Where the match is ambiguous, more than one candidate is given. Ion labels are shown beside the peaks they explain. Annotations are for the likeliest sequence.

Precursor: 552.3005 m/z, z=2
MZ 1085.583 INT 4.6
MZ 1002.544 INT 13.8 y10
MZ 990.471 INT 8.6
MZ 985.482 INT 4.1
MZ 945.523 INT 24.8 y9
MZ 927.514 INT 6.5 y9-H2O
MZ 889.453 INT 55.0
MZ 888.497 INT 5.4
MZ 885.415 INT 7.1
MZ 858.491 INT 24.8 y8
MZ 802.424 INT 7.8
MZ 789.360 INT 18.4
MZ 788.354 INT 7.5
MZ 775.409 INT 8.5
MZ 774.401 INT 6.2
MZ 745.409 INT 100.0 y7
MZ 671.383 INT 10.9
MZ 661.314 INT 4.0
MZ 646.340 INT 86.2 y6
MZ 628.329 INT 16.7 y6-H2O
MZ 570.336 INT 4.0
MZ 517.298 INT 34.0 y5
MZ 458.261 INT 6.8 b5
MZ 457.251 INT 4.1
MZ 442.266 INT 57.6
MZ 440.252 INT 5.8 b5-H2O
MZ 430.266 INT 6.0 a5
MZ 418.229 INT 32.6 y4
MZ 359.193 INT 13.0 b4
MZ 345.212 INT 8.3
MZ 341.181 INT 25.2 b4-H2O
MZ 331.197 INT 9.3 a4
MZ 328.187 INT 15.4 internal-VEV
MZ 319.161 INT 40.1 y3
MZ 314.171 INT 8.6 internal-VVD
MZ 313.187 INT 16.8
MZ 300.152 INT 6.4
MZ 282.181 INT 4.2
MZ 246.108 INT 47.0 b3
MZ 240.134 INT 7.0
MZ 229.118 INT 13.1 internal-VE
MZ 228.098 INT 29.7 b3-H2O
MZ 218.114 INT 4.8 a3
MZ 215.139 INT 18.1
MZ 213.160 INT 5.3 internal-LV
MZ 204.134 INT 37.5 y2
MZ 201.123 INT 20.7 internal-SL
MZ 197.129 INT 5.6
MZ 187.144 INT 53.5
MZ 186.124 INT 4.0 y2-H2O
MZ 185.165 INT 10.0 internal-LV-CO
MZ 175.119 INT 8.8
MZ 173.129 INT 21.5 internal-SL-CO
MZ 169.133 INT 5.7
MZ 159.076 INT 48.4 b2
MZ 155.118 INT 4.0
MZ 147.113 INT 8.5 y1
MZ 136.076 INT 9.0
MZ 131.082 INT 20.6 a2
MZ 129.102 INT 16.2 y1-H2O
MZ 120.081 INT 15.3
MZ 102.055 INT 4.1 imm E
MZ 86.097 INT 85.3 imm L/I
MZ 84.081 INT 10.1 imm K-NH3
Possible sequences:
  TGSLVEVVDGK (99%)
Modified residues: none; Molecular formula: C47H82N12O18; Calculated mass: 1102.5870 Da; Bond coverage: 10 of 10; Protein: Putative sensor protein (NVIE_001950, A0A060HFL5); Measured neutral mass: 1102.586 Da; Order not fixed by the main ion series: none

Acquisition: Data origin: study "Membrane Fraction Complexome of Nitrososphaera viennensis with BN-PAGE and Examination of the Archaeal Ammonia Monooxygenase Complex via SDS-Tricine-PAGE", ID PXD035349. Sample: Nitrososphaera viennensis EN76. Sample details: strain: EN76; material: membrane fraction; medium: freshwater medium with ammonium chloride and pyruvate; setting: continuous bioreactor culture; extract: n-dodecyl-beta-D-maltoside solubilised membrane proteins, gel bands. Protease: trypsin. Data were collected on Q Exactive HF. The software merged each recognised isotope cluster into one peak at charge 1.